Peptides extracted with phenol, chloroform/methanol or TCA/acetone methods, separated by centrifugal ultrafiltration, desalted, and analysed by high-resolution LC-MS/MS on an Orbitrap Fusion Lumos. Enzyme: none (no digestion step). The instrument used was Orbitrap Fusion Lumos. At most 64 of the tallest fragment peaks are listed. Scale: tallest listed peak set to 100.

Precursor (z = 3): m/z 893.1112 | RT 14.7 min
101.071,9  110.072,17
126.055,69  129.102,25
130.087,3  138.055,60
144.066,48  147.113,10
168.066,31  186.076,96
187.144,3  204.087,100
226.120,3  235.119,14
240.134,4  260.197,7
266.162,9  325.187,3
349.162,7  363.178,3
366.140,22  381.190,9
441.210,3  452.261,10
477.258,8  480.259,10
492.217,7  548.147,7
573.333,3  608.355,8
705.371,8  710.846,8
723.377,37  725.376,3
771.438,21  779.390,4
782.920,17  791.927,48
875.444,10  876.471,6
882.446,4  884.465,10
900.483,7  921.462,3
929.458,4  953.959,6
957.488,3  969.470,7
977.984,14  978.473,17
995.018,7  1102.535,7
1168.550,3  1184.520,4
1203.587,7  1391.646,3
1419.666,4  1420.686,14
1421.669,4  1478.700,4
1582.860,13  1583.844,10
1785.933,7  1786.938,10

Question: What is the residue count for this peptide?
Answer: Number of residues: 24.

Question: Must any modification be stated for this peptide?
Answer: No, none to report.

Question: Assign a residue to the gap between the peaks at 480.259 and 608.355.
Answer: The peaks are 128.096 apart, matching lysine (K) with residue mass 128.095.

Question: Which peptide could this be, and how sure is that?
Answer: {"ITQHKDPHNKSSTTSDEPTNQALK": "near certain, 99%"}

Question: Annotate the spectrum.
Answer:
imm Q: 101.071
imm H: 110.072
y1-H2O: 129.102
y1-NH3: 130.087
y1: 147.113
a2: 187.144
y2: 260.197
b3-H2O: 325.187
PHN internal: 349.162
HKD internal: 381.190
PTNQ internal: 441.210
a4: 452.261
PHNK internal: 477.258
b4: 480.259
y5: 573.333
b5: 608.355
b6-H2O: 705.371
b6: 723.377
y7: 771.438
b14-H2O^2: 779.390
y8: 900.483
y17^2: 929.458
b17^2: 953.959
b8: 957.488
y18-NH3^2: 969.470
y18^2: 977.984
y10: 1102.535
y11: 1203.587
y13: 1391.646
y14: 1478.700

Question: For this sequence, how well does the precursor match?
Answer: Calc. m/z 893.1107, error +0.5 ppm.

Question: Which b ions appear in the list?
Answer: b4, b5, b6, b8 and b17.

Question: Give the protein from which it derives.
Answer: Death-associated protein 1 (LOC103518836, A0A1S3DJB6), residues 22 to 45.

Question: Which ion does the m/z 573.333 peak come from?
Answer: That's y5 at m/z 573.333, in other words the last 5 residues (NQALK), charge 1+.